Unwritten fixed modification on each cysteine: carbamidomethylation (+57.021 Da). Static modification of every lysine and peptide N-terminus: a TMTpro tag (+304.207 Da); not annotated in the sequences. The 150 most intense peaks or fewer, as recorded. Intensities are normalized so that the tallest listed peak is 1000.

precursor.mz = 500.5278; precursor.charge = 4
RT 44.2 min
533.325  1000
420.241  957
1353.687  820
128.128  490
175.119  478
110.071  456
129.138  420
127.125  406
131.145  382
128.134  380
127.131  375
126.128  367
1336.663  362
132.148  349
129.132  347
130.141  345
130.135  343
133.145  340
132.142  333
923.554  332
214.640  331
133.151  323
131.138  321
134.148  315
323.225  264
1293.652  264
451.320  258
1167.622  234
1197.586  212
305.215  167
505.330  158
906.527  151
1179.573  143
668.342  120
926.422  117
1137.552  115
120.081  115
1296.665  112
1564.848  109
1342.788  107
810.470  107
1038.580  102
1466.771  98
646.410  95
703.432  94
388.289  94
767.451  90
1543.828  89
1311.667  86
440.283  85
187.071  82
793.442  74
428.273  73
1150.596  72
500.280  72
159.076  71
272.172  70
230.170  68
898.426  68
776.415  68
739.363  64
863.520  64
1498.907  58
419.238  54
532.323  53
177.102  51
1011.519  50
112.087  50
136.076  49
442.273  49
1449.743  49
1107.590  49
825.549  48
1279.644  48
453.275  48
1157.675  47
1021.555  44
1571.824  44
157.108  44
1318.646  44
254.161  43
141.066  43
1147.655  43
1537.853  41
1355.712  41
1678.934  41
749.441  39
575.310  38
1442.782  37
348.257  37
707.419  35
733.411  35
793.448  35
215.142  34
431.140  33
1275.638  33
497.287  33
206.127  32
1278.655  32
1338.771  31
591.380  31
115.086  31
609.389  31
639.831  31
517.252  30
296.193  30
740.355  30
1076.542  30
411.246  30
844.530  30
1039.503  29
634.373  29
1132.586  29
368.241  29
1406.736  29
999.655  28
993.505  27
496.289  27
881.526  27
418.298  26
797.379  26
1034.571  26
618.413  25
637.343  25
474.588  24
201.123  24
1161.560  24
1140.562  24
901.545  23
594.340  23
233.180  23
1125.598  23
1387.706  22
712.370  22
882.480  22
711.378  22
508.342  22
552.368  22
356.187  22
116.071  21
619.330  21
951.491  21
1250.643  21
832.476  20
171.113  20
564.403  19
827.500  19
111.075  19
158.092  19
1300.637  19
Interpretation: DLLGEEDIPREPRR - almost certain, 99%
Mods: only the fixed ones
Chemical formula: C79[13C]7H144N24[15N]2O28
Calculated monoisotopic mass: 1998.0819 Da
Precursor mass error: +0.1 ppm
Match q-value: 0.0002
Protein: Disks large homolog 4 (Dlg4, P31016)
Protein positions: 300-313
Neutral mass: 1998.082 Da
Annotation:
Imm-R-NH3 112.087
reporter ion 126.128
reporter ion 127.125
reporter ion 127.131
reporter ion 128.128
reporter ion 128.134
reporter ion 129.132
reporter ion 129.138
reporter ion 130.135
reporter ion 130.141
reporter ion 131.138
reporter ion 131.145
reporter ion 132.142
reporter ion 132.148
reporter ion 133.145
reporter ion 133.151
reporter ion 134.148
y1-H2O 157.108
y1-NH3 158.092
GE-CO internal 159.076
LG internal 171.113
y1 175.119
GE internal 187.071
y3-NH3 2+ 206.127
y3 2+ 214.640
y3 2+ iso1 215.142
PR internal 254.161
tag ion 305.215
y3-NH3 411.246
b1 420.241
y3 428.273
GEED internal 431.140
y7-H2O 2+ 453.275
IPRE internal 496.289
a2 505.330
b2 533.325
y9-H2O 2+ 575.310
a3 618.413
y10-H2O 2+ 639.831
b3 646.410
y11-H2O 2+ 668.342
b4 703.432
y6-NH3 793.442
y6 810.470
b5 832.476
y7-NH3 906.527
y7 923.554
y8-NH3 1021.555
y8 1038.580
b7 1076.542
y9-NH3 1150.596
y9 1167.622
y10-H2O 1278.655
y10-NH3 1279.644
y10 1296.665
y11-NH3 1336.663
y11 1353.687
b10 1442.782
y12-NH3 1449.743
y12 1466.771
a11 1543.828
b11 1571.824

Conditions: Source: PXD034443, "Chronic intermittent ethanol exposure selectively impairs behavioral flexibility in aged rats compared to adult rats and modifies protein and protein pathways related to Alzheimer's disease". In terms of species, the sample is from Rattus norvegicus. The sample: material: hippocampus; time: young adult (8 weeks old at start); tmt mix: ethanol gavage and water gavage rats; fraction: 22. Proteolysis was carried out with trypsin. Spectra were acquired on Q Exactive HF.